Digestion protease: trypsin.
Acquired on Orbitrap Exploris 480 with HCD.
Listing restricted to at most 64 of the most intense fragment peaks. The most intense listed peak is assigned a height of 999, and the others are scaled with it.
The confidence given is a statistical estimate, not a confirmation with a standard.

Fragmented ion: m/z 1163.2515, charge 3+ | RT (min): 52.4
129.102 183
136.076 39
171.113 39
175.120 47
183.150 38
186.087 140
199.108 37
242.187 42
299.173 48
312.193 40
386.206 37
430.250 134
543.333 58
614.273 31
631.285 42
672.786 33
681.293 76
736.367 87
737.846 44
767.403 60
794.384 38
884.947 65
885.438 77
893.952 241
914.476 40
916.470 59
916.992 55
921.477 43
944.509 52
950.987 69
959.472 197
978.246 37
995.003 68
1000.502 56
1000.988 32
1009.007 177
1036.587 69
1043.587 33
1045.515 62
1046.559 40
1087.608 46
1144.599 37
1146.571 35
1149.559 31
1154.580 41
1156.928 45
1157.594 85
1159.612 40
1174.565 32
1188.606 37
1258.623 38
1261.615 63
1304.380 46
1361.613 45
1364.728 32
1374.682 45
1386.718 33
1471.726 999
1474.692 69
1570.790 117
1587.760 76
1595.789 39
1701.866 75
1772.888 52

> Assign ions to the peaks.
175.120: y1+ +R, 767.403: y7+, 914.476: y8+ +F, 1045.515: y9+ +M, 1174.565: y10+ +E, 1374.682: y12+ +LS, 1471.726: y13+ +P, 736.367: y13++, 1570.790: y14+ +V, 1701.866: y15+ +M, 1772.888: y16+ +A, 950.987: y17++ +K, 1364.728: y25++, 186.087: b2+ +GQ, 299.173: b3+ +I, 386.206: b4+ +S, 631.285: b6+ +NM, 1361.613: b13+, 681.293: b13++, 1474.692: b14+ +I, 737.846: b14++, 1587.760: b15+ +L, 794.384: b15++, 893.952: b17++ +KA, 959.472: b18++ +M, 1009.007: b19++ +V, 1157.594: b22++ +PLS, 672.786: b13-NH3++, 884.947: b17-H2O++, 885.438: b17-NH3++, 1000.502: b19-NH3++, 242.187: internal LK, 430.250: internal KAMV, 136.076: imm(Y)

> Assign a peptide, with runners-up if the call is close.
{"GQISNMENKANACILKAMVPLSEMFGYSTAIR": "firm, 99%"}